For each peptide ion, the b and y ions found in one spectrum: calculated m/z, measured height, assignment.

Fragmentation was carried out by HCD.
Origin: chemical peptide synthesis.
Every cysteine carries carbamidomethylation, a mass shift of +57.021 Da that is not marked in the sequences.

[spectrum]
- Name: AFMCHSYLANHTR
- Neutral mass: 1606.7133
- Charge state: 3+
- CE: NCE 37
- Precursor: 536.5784
175.119(89) (y_1)
207.116(13) (y_3(2+))
219.113(31) (b_2)
264.138(9) (y_4(2+))
276.167(21) (y_2)
527.268(46) (y_4)
549.776(22) (y_9(2+))
598.306(79) (y_5)
629.791(14) (y_10(2+))
695.311(14) (y_11(2+))
711.390(51) (y_6)
874.453(46) (y_7)
961.485(100) (y_8)
1098.544(19) (y_9)

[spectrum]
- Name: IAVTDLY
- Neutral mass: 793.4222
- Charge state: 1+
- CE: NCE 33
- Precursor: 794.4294
182.081(13) (y_1)
185.128(100) (b_2)
284.197(46) (b_3)
295.165(37) (y_2)
385.245(14) (b_4)
500.271(65) (b_5)
511.240(9) (y_4)
613.356(16) (b_6)

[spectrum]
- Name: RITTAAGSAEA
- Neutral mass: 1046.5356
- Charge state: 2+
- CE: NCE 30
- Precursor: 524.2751
219.098(17) (y_2)
270.192(2) (b_2)
290.135(7) (y_3)
307.685(13) (b_6(2+))
336.195(8) (b_7(2+))
377.167(1) (y_4)
379.711(17) (b_8(2+))
415.230(3) (b_9(2+))
434.188(2) (y_5)
472.288(3) (b_4)
479.751(3) (b_10(2+))
505.225(1) (y_6)
543.325(25) (b_5)
614.362(34) (b_6)
671.383(32) (b_7)
758.416(56) (b_8)
829.453(100) (b_9)
958.495(11) (b_10)

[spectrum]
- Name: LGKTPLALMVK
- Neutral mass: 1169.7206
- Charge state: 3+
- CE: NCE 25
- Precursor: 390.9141
147.113(19) (y_1)
171.113(3) (b_2)
245.657(8) (y_4(2+))
246.181(27) (y_2)
249.158(16) (b_5(2+))
281.175(2) (y_5(2+))
299.208(5) (b_3)
305.700(7) (b_6(2+))
341.218(5) (b_7(2+))
377.222(43) (y_3)
386.243(9) (y_7(2+))
397.760(1) (b_8(2+))
400.255(12) (b_4)
436.767(3) (y_8(2+))
490.306(50) (y_4)
497.308(28) (b_5)
500.815(2) (y_9(2+))
529.326(24) (y_10(2+))
561.343(100) (y_5)
610.392(13) (b_6)
674.427(9) (y_6)
681.429(15) (b_7)
771.480(42) (y_7)
794.513(4) (b_8)
872.527(18) (y_8)

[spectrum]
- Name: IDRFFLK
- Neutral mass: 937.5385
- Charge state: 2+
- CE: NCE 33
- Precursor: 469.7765
147.113(63) (y_1)
229.118(2) (b_2)
260.197(15) (y_2)
266.648(2) (b_4(2+))
340.182(2) (b_5(2+))
355.721(11) (y_5(2+))
385.219(17) (b_3)
407.265(3) (y_3)
413.235(4) (y_6(2+))
532.288(19) (b_4)
554.334(2) (y_4)
679.356(100) (b_5)
710.435(6) (y_5)
792.440(54) (b_6)
825.462(27) (y_6)

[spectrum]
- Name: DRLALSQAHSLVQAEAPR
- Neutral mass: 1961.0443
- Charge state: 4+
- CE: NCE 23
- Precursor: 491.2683
136.589(1) (y_2(2+))
175.119(2) (y_1)
272.148(4) (y_5(2+))
272.172(10) (y_2)
336.177(7) (y_6(2+))
343.209(24) (y_3)
431.242(4) (b_12(3+))
456.257(3) (b_4)
472.251(32) (y_4)
473.928(9) (b_13(3+))
496.767(2) (b_9(2+))
497.607(5) (b_14(3+))
540.283(6) (b_10(2+))
543.289(56) (y_5)
569.341(2) (b_5)
596.825(65) (b_11(2+))
646.359(100) (b_12(2+))
671.347(6) (y_6)
710.389(41) (b_13(2+))
745.907(14) (b_14(2+))
810.429(3) (b_15(2+))

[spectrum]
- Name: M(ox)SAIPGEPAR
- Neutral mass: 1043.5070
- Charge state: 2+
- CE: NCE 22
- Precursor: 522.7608
235.075(17) (b_2)
306.112(22) (b_3)
313.666(3) (y_6(2+))
343.209(4) (y_3)
419.196(40) (b_4)
529.273(2) (y_5)
626.326(100) (y_6)
702.313(1) (b_7)
739.410(10) (y_7)
810.447(5) (y_8)
897.479(1) (y_9)